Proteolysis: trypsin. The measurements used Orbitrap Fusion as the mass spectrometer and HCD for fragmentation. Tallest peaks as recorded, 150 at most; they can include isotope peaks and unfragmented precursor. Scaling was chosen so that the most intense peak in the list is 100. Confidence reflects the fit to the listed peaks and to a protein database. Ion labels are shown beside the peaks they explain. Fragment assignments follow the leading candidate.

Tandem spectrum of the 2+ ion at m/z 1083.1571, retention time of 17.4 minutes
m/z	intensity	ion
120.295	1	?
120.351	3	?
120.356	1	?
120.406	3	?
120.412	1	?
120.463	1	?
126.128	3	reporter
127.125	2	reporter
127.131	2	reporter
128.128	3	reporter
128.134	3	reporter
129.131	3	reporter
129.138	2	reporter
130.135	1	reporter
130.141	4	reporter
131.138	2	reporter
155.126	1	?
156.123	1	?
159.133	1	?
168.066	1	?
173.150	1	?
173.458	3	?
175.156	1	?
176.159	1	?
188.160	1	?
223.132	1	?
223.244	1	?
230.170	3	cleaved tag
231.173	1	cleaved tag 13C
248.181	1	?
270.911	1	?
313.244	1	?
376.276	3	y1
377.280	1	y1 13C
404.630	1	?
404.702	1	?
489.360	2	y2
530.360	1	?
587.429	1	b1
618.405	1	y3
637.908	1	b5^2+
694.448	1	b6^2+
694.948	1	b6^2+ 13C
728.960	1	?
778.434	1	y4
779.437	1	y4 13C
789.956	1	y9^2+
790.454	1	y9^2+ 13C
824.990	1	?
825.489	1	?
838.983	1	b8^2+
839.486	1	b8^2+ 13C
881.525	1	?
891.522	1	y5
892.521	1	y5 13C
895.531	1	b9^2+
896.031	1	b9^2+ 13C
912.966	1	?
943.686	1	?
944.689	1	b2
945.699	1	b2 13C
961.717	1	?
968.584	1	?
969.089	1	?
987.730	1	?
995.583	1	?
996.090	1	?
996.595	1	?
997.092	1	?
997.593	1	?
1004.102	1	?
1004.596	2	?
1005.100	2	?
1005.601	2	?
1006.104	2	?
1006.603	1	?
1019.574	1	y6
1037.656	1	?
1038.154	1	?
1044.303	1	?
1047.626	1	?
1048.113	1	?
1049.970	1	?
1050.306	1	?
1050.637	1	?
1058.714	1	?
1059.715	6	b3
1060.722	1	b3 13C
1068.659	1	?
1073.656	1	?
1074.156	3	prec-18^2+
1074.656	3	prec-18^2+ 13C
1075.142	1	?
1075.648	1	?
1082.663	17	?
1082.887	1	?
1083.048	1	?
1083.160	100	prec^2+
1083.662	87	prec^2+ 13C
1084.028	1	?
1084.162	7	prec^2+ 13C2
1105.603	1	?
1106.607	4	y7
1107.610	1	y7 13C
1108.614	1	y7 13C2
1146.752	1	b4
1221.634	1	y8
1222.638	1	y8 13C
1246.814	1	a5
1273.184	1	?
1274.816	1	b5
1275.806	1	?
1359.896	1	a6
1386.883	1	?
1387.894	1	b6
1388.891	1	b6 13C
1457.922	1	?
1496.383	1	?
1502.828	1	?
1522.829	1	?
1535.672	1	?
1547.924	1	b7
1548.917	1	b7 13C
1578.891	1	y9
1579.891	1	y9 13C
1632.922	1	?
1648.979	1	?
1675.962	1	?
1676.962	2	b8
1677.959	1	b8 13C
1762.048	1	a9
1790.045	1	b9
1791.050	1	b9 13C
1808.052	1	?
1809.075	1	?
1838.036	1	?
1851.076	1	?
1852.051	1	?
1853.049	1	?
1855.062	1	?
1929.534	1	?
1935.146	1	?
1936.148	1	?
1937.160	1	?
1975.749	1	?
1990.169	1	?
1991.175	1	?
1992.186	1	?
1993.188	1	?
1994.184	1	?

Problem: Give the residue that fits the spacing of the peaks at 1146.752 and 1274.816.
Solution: Subtraction gives 128.064, which matches the residue mass of glutamine (Q) (128.059).

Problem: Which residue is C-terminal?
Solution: Lysine, written K.

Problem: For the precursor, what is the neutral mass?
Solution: That works out to 2164.300 Da: (m/z − 1.00728) × 2.

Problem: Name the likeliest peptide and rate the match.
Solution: (+229.16)-K(+229.16)K(+229.16)DSQIC(+57.02)ELK(+229.16)
Reliability: 99%

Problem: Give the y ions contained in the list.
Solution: y1, y2, y3, y4, y5, y6, y7, y8 and y9.

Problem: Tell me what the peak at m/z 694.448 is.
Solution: Peak m/z 694.448 -> b6^2+: the first 6 residues (KKDSQI), charge 2+.